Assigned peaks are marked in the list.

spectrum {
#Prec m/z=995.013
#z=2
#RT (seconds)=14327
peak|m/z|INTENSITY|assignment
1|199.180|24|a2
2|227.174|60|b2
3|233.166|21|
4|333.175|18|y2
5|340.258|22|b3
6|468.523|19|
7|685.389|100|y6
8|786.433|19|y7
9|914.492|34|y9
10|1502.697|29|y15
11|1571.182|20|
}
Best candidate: LLLFSDGNSQGATPAAIE[Carbamidomethyl]K, 0.40
Neutral mass: 1988.011 Da

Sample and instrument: The origin of the sample is Homo sapiens. Sample details: strain: adipose tissue-derived mesenchymal stem cells (passage 4); material: small extracellular vesicles from culture supernatant; treatment: none (control); medium: serum-free advanced DMEM with GlutaMAX; time: 48 h conditioning; extract: ultracentrifugation-enriched small extracellular vesicles, tryptic digest. Peptides were generated by digestion with trypsin. Analysis was carried out on Q Exactive HF.